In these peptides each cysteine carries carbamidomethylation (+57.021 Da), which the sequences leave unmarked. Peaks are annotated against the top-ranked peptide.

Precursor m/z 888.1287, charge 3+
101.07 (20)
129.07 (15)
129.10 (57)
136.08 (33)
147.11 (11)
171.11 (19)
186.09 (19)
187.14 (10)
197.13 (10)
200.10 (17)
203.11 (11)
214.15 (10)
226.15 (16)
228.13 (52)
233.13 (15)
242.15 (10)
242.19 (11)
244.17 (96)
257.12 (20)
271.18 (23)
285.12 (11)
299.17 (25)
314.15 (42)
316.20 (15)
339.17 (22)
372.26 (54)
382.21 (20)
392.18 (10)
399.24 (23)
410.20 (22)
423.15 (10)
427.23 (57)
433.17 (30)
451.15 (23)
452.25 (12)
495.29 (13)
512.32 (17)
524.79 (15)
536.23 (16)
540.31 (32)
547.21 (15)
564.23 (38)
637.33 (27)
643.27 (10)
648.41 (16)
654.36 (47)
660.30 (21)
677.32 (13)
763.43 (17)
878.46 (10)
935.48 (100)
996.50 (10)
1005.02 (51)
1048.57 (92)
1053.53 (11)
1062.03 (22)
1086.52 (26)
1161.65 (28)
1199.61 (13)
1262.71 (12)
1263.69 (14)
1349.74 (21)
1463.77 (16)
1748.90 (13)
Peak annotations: {"147.11": "y1 +K", "244.17": "y2 +P", "372.26": "y3 +K", "648.41": "y5 +YI", "763.43": "y6 +D", "878.46": "y7 +D", "935.48": "y8 +G", "1048.57": "y9 +I", "524.79": "y9 2+", "1161.65": "y10 +I", "1262.71": "y11 +T", "1349.74": "y12 +S", "1463.77": "y13 +N", "1748.90": "y16 +GDL", "1005.02": "y18 2+ +PY", "1062.03": "y19 2+ +N", "171.11": "b2 +IG", "228.13": "b3 +G", "299.17": "b4 +A", "427.23": "b5 +Q", "540.31": "b6 +I", "654.36": "b7 +N", "1086.52": "b11", "1199.61": "b12 +L", "129.10": "y1-H2O", "226.15": "y2-H2O", "316.20": "y5-NH3 2+", "996.50": "y18-NH3 2+", "1053.53": "y19-NH3 2+", "410.20": "b5-NH3", "637.33": "b7-NH3", "271.18": "a4", "399.24": "a5", "512.32": "a6", "129.07": "int(GA)", "186.09": "int(GGA)", "200.10": "int(AQ)", "214.15": "int(QI-CO)", "242.15": "int(QI)", "242.19": "int(IK)", "257.12": "int(GAQ)", "314.15": "int(GGAQ)", "392.18": "int(DYI)", "433.17": "int(PYGD)", "451.15": "int(GDDY)", "660.30": "int(PYGDLN)", "101.07": "Q immonium", "136.08": "Y immonium"}
Proposed peptides:
  IGGAQINPYGDLNSTIIGDDYIKPK 99%
Modified residues: none
Chemical formula: C119H188N30O39
Precursor mass error: -0.3 ppm
Share of listed intensity explained: 85%
Bond coverage: 20 of 24
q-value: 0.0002
Observed mass: 2661.364 Da

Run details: Enzyme used for proteolysis: trypsin. Instrument: Q Exactive HF (fragmentation by HCD).